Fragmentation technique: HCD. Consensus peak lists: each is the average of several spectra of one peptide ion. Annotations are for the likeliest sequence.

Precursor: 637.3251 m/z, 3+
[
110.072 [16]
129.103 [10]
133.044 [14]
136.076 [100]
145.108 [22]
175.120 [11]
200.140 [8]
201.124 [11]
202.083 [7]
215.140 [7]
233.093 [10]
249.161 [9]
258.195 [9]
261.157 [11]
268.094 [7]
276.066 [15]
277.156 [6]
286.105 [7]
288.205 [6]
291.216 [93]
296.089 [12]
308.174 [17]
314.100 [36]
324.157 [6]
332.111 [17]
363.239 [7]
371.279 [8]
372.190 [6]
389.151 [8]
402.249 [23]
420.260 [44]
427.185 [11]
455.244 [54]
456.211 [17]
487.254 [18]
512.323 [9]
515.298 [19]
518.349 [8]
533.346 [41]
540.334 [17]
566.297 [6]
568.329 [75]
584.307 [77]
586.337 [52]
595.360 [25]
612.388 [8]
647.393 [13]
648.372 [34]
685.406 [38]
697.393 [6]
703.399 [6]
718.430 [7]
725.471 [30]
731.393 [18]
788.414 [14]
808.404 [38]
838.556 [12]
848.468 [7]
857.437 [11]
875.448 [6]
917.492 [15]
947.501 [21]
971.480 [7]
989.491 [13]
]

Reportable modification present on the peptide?
Yes. What should be reported: an iTRAQ 4-plex tag on the N-terminus, carbamidomethylation on C9 and an iTRAQ 4-plex tag on K13.

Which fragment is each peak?
imm(C(cam))	133.044
imm(Y)	136.076
tag ion	145.108
internal SN	202.083
internal IY-CO	249.161
internal FI	261.157
internal C(cam)D	276.066
internal IY	277.156
y1	291.216
b1	308.174
internal GSNI	372.190
internal IC(cam)D	389.151
y2-H2O	402.249
y2	420.260
b2	455.244
y3	533.346
a3	540.334
b3	568.329
y4	648.372
a4	703.399
b4	731.393
b5	788.414
y5	808.404
b6-H2O	857.437
b6	875.448
b7-H2O	971.480
b7	989.491

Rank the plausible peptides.
(itraq4)-YFIYGSNIC(cam)DLEK(itraq4)
Match confidence: 0.99
Not ruled out: none in contention

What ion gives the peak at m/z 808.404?
m/z: 808.404 | Ion: y5 | Description: the last 5 residues (CDLEK), charge 1+

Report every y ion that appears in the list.
y1, y2, y3, y4 and y5.

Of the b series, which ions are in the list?
b1, b2, b3, b4, b5, b6 and b7.